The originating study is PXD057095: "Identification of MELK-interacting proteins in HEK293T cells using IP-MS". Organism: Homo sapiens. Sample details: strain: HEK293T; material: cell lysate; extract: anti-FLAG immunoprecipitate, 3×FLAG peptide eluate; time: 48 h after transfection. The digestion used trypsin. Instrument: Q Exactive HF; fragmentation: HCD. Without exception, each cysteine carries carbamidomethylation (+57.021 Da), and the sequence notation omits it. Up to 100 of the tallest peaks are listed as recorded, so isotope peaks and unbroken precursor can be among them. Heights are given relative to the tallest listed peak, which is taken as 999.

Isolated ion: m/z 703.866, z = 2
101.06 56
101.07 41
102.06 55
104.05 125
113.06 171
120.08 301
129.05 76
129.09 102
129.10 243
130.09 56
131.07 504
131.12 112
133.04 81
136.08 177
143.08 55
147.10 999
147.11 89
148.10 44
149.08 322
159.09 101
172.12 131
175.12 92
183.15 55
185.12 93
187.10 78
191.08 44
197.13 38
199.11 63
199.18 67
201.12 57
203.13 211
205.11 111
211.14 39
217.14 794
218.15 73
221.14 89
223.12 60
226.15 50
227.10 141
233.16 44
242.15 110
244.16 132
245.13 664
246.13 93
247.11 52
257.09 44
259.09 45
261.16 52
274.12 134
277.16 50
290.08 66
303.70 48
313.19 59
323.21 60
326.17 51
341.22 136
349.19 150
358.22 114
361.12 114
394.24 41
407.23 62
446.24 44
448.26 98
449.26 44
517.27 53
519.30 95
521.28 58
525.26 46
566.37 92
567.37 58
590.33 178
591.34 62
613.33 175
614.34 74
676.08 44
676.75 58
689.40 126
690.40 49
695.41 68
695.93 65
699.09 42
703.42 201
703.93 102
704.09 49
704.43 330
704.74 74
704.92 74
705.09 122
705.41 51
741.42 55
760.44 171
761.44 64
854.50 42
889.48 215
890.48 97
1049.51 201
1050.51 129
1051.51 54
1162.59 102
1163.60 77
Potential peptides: {"MLLCEAVAAVMAK": 0.99}
Modifications: only the fixed ones
Monoisotopic mass: 1405.7132 Da
Backbone bonds with an ion: 10 of 12
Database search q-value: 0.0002
Source protein: Arginine--tRNA ligase, cytoplasmic (RARS1, P54136)
Protein's organism: Homo sapiens
Peaks accounted for:
mz,ion
102.06,imm E
104.05,imm M
129.10,y1-18
130.09,y1-17
133.04,imm C(cam)
147.11,y1
201.12,y2-17
217.14,a2
242.15,internal-AVA
245.13,b2
246.13,b2+i
313.19,internal-AVAA
341.22,internal-VAAV
349.19,y3
358.22,b3
361.12,internal-CEA
448.26,y4
449.26,y4+i
519.30,y5
525.26,y10(2+)
590.33,y6
591.34,y6+i
689.40,y7
760.44,y8
761.44,y8+i
889.48,y9
890.48,y9+i
1049.51,y10
1050.51,y10+i
1051.51,y10+2i
1162.59,y11